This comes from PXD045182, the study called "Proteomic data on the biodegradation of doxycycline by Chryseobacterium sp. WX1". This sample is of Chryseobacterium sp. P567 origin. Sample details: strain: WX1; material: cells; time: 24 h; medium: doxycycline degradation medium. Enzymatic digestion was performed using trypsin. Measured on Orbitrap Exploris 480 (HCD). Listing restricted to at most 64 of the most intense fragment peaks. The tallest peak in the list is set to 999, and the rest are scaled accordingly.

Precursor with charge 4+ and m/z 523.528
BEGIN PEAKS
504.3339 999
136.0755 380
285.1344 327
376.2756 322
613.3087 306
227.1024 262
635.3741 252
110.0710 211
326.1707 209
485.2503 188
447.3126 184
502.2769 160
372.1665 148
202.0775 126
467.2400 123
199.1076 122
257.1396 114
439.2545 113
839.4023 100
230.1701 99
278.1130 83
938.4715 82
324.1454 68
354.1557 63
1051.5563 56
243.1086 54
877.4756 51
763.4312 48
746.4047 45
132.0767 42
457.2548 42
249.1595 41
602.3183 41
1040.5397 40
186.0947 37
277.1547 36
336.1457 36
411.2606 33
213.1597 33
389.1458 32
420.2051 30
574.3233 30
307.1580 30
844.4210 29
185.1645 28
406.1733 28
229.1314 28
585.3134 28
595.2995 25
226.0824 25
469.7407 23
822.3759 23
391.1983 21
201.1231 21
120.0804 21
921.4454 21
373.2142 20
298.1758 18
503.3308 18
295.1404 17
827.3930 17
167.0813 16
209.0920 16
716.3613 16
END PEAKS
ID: HFSLQPEVLYNQMGAK(tmt)
Chance of being right: 99%
Not ruled out: n/a
Modified residues: a TMT 6/10/11-plex tag on K16 | Formula: C92[13C]4H148N23[15N]O26S | Calculated mass: 2090.0822 Da | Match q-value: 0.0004 | Protein: PorT family protein (EU348_10875, A0A411DMS7) | Precursor neutral mass: 2090.083 Da | Residues the ladder does not order: H1-F2, P6-E7
Ion assignments:
504.3339 y3
136.0755 Imm-Y
285.1344 b2
376.2756 y1
613.3087 b5
227.1024 int. PE
635.3741 y4
110.0710 Imm-H
326.1707 int. PEV
485.2503 b4
447.3126 y2
372.1665 b3
467.2400 b4-H2O
199.1076 int. PE-CO
257.1396 a2
439.2545 int. PEVL
839.4023 b7
230.1701 tag ion
278.1130 int. YN
938.4715 b8
354.1557 b3-H2O
1051.5563 b9
243.1086 int. NQ
877.4756 y6
763.4312 y5
746.4047 y5-NH3
457.2548 a4
249.1595 int. LY-CO
602.3183 int. PEVLY
1040.5397 y7
277.1547 int. LY
213.1597 int. VL
420.2051 b7++
307.1580 b5++
185.1645 int. VL-CO
406.1733 int. YNQ
585.3134 a5
595.2995 b5-H2O
469.7407 b8++
822.3759 b7-NH3
391.1983 int. LYN
201.1231 int. SL
120.0804 Imm-F
921.4454 b8-NH3
209.0920 int. PE-H2O
716.3613 int. PEVLYN